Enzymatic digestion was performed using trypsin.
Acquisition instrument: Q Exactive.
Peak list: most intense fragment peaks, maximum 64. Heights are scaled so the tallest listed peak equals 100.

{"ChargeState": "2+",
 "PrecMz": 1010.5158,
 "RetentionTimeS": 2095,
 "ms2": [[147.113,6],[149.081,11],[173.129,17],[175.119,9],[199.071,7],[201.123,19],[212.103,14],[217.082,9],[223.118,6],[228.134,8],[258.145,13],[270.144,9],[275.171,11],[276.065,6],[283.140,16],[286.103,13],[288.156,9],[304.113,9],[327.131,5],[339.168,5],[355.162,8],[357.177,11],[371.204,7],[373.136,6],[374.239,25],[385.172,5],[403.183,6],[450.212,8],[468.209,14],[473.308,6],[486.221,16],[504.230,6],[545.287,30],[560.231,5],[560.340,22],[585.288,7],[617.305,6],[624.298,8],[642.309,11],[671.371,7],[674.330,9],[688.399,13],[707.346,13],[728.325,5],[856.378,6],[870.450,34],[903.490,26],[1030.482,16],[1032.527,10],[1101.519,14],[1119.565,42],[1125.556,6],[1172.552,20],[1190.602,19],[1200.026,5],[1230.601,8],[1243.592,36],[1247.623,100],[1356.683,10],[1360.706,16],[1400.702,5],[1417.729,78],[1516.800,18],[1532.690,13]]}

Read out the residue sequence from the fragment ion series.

The neutral mass of the precursor (m/z 1010.5158, 2+) is 2019.017 Da.

y ions, from the C-terminus, starting at water plus a proton (19.018):
y1 147.113: +128.095 = K
y2 275.171: +128.058 = Q
y3 374.239: +99.068 = V
y4 473.308: +99.069 = V
y5 560.340: +87.032 = S
y6 688.399: +128.059 = Q
y8 903.490: +215.091 = a gap, perhaps N + T, or Q + S
y9 1032.527: +129.037 = E
y10 1119.565: +87.038 = S
y11 1190.602: +71.037 = A
y12 1247.623: +57.021 = G
y13 1360.706: +113.083 = L/I
y14 1417.729: +57.023 = G
y15 1516.800: +99.071 = V
Final y -> MH+: 503.22 = an unassigned stretch

b fragments, read from the N-terminus, starting with one proton (1.007):
b2 201.123: +200.116 = a gap, perhaps L/I + S, or T + V
b3 288.156: +87.033 = S
b5 504.230: +216.074 = a gap, perhaps D + T, or E + S

The steps fix [gap 200.116]S[gap 216.074]VGLGASE[gap 215.091]QSVVQK, where a mass stands for residues that they leave open. Each L may be isoleucine.

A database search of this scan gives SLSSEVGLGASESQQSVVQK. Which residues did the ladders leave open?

Gap 200.116 -> SL (200.116)
Gap 216.074 -> SE (216.075)
Gap 215.091 -> SQ (215.091)
Total: 2019.012 Da calculated, 2019.017 Da from the precursor.

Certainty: 99%
Interpreted peaks: y1 at 147.113 | a2 at 173.129 | int SE-H2O at 199.071 | b2 at 201.123 | int SE at 217.082 | int VQ at 228.134 | y2-NH3 at 258.145 | b3-H2O at 270.144 | y2 at 275.171 | int SSE-H2O at 286.103 | b3 at 288.156 | int SSE at 304.113 | b4-H2O at 357.177 | y3 at 374.239 | int SSEV at 403.183 | y4 at 473.308 | b5-H2O at 486.221 | b5 at 504.230 | y5 at 560.340 | b6-H2O at 585.288 | b7-H2O at 642.309 | y6-NH3 at 671.371 | y6 at 688.399 | y8 at 903.490 | y9 at 1032.527 | y10 at 1119.565 | y11 at 1190.602 | y12-NH3 at 1230.601 | y12 at 1247.623 | y13 at 1360.706 | y14-NH3 at 1400.702 | y14 at 1417.729 | y15 at 1516.800